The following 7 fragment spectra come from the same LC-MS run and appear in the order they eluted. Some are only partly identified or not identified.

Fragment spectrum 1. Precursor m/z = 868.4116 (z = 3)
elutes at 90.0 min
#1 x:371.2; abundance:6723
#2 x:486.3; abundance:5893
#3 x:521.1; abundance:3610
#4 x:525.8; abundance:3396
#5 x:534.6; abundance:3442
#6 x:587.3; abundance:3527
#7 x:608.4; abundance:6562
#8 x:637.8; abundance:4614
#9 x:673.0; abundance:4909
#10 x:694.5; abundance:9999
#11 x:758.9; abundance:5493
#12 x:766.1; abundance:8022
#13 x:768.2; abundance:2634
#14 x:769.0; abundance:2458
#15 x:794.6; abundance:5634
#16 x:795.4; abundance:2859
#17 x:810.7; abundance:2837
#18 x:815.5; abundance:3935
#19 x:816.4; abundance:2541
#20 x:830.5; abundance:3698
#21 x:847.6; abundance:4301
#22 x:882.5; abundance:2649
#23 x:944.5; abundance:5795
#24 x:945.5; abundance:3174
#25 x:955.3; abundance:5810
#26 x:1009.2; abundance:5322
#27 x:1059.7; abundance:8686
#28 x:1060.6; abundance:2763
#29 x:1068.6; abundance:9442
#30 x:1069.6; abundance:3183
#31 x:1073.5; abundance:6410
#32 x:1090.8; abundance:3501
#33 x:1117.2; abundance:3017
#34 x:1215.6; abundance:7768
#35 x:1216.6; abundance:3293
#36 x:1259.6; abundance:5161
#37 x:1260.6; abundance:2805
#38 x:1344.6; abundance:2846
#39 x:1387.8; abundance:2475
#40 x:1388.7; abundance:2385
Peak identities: 371.2 -> y3 +PVR; 486.3 -> y4 +D; 587.3 -> y5 +T; 815.5 -> y7 +DL; 944.5 -> y8 +E; 1073.5 -> y9 +E; 1259.6 -> y11 +N(deam)A; 768.2 -> y13²⁺ +FE; 882.5 -> b6; 1068.6 -> b7 +W; 1215.6 -> b8 +F; 1344.6 -> b9 +E; 766.1 -> b11²⁺ +N(deam)A; 830.5 -> b12²⁺ +E; 1009.2 -> b15²⁺ +EDL; 1059.7 -> b16²⁺ +T; 1117.2 -> b17²⁺ +D; 816.4 -> y7+i; 945.5 -> y8+i; 1069.6 -> b7+i; 1216.6 -> b8+i; 1260.6 -> y11+i
Best match: (tmtpro)-ASAFNSWFEN(deam)AEEDLTDPVR [tentative]
Precursor neutral mass: 2602.213 Da

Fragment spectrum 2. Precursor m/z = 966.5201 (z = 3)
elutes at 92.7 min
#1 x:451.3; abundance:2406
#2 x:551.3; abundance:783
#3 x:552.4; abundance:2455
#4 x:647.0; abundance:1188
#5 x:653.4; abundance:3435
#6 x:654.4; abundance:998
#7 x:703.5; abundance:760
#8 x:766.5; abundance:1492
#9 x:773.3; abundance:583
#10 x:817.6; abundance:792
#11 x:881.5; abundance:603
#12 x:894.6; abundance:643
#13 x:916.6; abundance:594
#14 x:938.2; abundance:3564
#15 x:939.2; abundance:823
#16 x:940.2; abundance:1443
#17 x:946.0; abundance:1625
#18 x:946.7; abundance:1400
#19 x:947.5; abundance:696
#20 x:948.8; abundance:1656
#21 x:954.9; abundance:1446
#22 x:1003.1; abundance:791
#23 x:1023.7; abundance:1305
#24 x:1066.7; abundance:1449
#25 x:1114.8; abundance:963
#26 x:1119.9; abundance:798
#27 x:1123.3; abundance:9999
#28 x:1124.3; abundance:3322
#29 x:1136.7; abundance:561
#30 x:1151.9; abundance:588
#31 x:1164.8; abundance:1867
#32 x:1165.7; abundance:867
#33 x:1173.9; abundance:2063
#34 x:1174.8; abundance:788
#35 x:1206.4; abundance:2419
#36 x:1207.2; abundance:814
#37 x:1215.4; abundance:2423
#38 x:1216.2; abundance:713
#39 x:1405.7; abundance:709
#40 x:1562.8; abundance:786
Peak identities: 451.3 -> y1 +K(tmtpro); 552.4 -> y2 +T; 653.4 -> y3 +T; 766.5 -> y4 +L; 894.6 -> y5 +Q; 1023.7 -> y6 +E; 1136.7 -> y7 +L; 551.3 -> b2 +(tmtpro)-M(ox)V; 647.0 -> b8²⁺; 1405.7 -> b9 +L; 703.5 -> b9²⁺; 1562.8 -> b10 +R(cit); 817.6 -> b11²⁺ +A; 881.5 -> b12²⁺ +Q; 938.2 -> b13²⁺ +L; 1066.7 -> b15²⁺ +EQ; 1123.3 -> b16²⁺ +L; 1164.8 -> b17-H2O²⁺; 1173.9 -> b17²⁺ or y17²⁺; 1215.4 -> b18-H2O²⁺ or y18-NH3²⁺; 654.4 -> y3+i
Best match: (tmtpro)-M(ox)VPEEEQELR(cit)AQLEQLTTK(tmtpro) [confident]
Mods: a TMTpro tag on the N-terminus, oxidation on M1, citrullination on R10 and a TMTpro tag on K19
Elemental formula: C112[13C]14H211N27[15N]4O43S
Mass error: +1.2 ppm
Cleavages seen: 12 of 18
Species: Homo sapiens
Precursor neutral mass: 2896.538 Da
Stretches of unproven order: M1-V2, P3-E8

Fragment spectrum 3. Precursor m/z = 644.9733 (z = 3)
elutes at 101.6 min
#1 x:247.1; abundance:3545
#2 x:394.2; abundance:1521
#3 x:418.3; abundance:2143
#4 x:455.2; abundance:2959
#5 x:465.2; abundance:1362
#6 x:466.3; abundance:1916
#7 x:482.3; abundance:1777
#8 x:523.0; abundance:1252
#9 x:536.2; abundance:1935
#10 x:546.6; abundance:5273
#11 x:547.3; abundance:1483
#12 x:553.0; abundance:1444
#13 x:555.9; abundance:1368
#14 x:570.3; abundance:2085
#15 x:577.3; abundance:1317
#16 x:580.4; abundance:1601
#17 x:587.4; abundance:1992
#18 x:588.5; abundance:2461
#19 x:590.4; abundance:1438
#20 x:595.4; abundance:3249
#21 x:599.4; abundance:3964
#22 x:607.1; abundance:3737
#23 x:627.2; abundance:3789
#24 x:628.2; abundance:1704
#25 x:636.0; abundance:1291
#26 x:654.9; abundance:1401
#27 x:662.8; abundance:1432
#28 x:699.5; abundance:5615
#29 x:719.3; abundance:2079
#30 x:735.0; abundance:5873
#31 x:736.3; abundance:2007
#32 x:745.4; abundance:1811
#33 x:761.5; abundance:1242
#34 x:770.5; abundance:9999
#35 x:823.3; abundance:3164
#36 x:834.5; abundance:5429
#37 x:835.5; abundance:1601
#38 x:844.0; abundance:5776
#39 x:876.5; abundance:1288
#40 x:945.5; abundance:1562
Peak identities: 247.1 -> y2 +PM; 394.2 -> y3 +F; 465.2 -> y4 +A; 536.2 -> y5 +A; 607.1 -> y6 +A; 736.3 -> y7 +E; 823.3 -> y8 +S; 418.3 -> b1 +(tmtpro)-I; 745.4 -> b4 +PDD; 876.5 -> b5 +M; 555.9 -> b7²⁺ +SF; 599.4 -> b8²⁺ +S; 699.5 -> b10²⁺ +EA; 735.0 -> b11²⁺ +A; 770.5 -> b12²⁺ +A; 844.0 -> b13²⁺ +F; 945.5 -> b6-H2O; 546.6 -> b7-H2O²⁺; 590.4 -> b8-H2O²⁺; 654.9 -> b9-H2O²⁺; 761.5 -> b12-H2O²⁺
Best match: (tmtpro)-IPDDMSFSEAAAFPM [confident]
Mods: a TMTpro tag on the N-terminus
Elemental formula: C80[13C]7H130N16[15N]2O27S2
Mass error: +0.6 ppm
Cleavages seen: 10 of 14
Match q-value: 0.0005
Species: Homo sapiens
Precursor neutral mass: 1931.898 Da
Stretches of unproven order: P2-D4, S6-F7, P14-M15

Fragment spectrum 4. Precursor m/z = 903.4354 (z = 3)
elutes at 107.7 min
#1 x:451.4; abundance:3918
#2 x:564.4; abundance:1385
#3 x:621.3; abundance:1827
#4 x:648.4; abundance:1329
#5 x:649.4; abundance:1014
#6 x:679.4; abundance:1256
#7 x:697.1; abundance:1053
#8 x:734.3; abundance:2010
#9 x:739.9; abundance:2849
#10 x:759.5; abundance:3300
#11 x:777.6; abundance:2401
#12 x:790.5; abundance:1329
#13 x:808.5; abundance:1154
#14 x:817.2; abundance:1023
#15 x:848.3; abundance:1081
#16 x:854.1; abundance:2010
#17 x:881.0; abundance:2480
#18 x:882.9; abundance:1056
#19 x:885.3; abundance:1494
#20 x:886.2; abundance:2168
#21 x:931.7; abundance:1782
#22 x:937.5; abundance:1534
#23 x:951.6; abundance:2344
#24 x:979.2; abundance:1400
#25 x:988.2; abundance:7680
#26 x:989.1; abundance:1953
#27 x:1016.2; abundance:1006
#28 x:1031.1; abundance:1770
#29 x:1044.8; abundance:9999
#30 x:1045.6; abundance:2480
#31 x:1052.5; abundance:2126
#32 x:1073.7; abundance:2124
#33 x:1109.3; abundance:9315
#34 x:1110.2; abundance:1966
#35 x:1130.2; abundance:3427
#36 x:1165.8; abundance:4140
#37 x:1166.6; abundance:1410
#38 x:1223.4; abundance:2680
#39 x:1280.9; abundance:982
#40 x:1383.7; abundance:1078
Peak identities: 621.3 -> y5; 734.3 -> y6 +L; 1073.7 -> y18²⁺; 790.5 -> b4; 759.5 -> b10²⁺; 817.2 -> b11²⁺ +D; 881.0 -> b12²⁺ +Q; 931.7 -> b13²⁺ +T; 988.2 -> b14²⁺ +L; 1044.8 -> b15²⁺ +L; 1109.3 -> b16²⁺ +E; 1165.8 -> b17²⁺ +L; 1223.4 -> b18²⁺ +N(deam); 979.2 -> b14-H2O²⁺
Best match: (tmtpro)-EENLSMHQMLDQTLLELN(deam)NM [leaning]; (tmtpro)-EENLSMHQMLDQTLLELNN(deam)M [doubtful]
Precursor neutral mass: 2707.284 Da

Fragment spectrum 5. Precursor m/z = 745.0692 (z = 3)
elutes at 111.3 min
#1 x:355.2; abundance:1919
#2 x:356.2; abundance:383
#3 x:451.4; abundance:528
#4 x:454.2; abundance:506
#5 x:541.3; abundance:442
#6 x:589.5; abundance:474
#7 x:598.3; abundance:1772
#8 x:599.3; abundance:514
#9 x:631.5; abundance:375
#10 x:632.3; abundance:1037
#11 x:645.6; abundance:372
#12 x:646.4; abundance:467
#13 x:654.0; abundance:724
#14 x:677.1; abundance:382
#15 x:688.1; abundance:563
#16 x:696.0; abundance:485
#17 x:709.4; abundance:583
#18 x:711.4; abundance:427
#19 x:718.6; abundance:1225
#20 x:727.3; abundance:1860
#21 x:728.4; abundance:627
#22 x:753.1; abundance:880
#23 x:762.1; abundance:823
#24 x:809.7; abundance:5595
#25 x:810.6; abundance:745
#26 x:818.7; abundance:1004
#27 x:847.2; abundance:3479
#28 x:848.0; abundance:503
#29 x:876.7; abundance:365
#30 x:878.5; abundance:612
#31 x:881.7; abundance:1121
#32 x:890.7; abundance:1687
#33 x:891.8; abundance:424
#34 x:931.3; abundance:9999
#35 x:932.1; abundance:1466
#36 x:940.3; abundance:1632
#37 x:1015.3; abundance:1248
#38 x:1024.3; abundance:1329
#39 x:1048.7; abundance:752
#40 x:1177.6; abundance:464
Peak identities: 355.2 -> y4; 454.2 -> y5 +V; 541.3 -> y6 +S; 598.3 -> y7 +G; 711.4 -> y8 +L; 878.5 -> b5; 1048.7 -> b7 +GL; 1177.6 -> b8 +E; 654.0 -> b9²⁺ +E; 718.6 -> b10²⁺ +E; 762.1 -> b11²⁺ +S; 818.7 -> b12²⁺ +L; 847.2 -> b13²⁺ +G; 890.7 -> b14²⁺ +S; 940.3 -> b15²⁺ +V; 1024.3 -> b17²⁺ +PA; 709.4 -> b10-H2O²⁺; 753.1 -> b11-H2O²⁺; 809.7 -> b12-H2O²⁺; 881.7 -> b14-H2O²⁺; 931.3 -> b15-H2O²⁺; 1015.3 -> b17-H2O²⁺; 356.2 -> y4+i; 599.3 -> y7+i
Best match: (tmtpro)-FVDVLGLEEESLGSVPAPA [fairly confident]
Mods: a TMTpro tag on the N-terminus
Elemental formula: C95[13C]7H162N20[15N]2O33
Mass error: +0.3 ppm
Cleavages seen: 11 of 18
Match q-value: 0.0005
Species: Homo sapiens
Precursor neutral mass: 2232.186 Da
Stretches of unproven order: F1-L5, G6-L7, P16-A17, P18-A19

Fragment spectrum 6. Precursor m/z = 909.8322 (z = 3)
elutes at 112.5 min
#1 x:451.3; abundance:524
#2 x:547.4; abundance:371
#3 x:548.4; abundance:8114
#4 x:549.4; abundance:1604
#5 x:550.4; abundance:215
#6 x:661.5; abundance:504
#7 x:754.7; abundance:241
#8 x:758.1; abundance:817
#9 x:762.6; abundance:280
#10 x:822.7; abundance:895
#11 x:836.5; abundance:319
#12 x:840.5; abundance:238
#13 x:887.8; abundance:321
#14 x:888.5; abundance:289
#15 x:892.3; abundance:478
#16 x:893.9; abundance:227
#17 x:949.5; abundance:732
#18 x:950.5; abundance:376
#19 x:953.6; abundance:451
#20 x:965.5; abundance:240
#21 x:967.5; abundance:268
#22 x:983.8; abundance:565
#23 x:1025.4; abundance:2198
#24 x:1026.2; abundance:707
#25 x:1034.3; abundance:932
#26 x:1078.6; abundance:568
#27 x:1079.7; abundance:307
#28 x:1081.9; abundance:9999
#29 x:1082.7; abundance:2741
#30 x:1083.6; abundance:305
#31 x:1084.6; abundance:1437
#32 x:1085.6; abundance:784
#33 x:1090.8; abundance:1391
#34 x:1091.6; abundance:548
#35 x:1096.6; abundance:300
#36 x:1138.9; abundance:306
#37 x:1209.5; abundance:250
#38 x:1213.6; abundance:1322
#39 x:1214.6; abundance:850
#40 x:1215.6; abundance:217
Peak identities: 451.3 -> y1 +K(tmtpro); 548.4 -> y2 +P; 661.5 -> y3 +L; 762.6 -> y4 +T; 758.1 -> y11²⁺; 822.7 -> y12²⁺ +E; 840.5 -> b8; 953.6 -> b9 +L; 1084.6 -> b10 +M; 1213.6 -> b11 +E; 1034.3 -> b19²⁺; 1090.8 -> b20²⁺ +L; 1081.9 -> b20-H2O²⁺; 1025.4 -> b19-H2O²⁺ or b19-NH3²⁺; 549.4 -> y2+i; 1085.6 -> b10+i; 1214.6 -> b11+i
Best match: NLEALALDLMEPEQAVDLTLPK(tmtpro) [fairly confident]
Mods: a TMTpro tag on K22
Elemental formula: C115[13C]7H204N26[15N]2O39S
Mass error: +0.4 ppm
Cleavages seen: 8 of 21
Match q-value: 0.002
Species: Homo sapiens
Precursor neutral mass: 2726.475 Da
Stretches of unproven order: N1-D8, P12-L18

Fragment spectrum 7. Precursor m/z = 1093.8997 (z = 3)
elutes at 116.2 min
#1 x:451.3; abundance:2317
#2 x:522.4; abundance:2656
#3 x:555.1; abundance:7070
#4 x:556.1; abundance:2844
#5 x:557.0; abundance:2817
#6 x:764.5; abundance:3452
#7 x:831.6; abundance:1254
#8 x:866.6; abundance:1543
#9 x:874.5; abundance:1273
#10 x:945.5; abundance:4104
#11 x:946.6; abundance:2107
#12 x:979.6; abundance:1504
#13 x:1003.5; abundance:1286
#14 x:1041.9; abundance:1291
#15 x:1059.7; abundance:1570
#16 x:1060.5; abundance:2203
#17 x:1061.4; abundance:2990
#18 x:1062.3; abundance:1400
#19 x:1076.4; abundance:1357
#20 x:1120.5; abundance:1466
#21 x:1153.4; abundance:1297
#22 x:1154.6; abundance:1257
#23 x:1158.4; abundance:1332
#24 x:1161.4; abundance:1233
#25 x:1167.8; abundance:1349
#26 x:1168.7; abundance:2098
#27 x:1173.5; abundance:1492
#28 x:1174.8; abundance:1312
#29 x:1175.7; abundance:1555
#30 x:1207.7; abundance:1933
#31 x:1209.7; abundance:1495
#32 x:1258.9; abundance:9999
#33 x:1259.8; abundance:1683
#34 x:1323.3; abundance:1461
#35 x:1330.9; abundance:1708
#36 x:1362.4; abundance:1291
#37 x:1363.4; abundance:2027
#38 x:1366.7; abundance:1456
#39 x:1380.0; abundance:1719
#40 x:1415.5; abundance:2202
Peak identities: 451.3 -> y1 +K(tmtpro); 522.4 -> y2 +A; 866.6 -> y5 +C(cam)AL; 979.6 -> y6 +L; 1175.7 -> y8 +PV; 945.5 -> b5; 1060.5 -> b6 +D; 874.5 -> b12²⁺; 1207.7 -> b18²⁺; 1323.3 -> b20²⁺ +C(cam)A; 1380.0 -> b21²⁺ +L; 1330.9 -> b21-H3PO4²⁺
Best match: (tmtpro)-EEPWVDPNS(ph)PVLLEDPVLC(cam)ALAK(tmtpro) [leaning]
Precursor neutral mass: 3278.677 Da

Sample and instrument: Source species: Homo sapiens. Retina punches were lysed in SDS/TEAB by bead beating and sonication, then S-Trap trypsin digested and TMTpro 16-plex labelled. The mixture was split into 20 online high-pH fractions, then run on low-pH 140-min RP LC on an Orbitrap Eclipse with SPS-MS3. Recorded for this sample: material: retina (macular punch inferior to fovea); mixed in multiplex: post-mortem interval 12 h and 18 h, 7 donors; fraction: high pH fraction 22% acetonitrile. Peptides were generated by digestion with trypsin. Instrument used: Orbitrap Eclipse. Fragmentation used: CID. Fragments were measured at unit resolution, so match them within 0.5 m/z.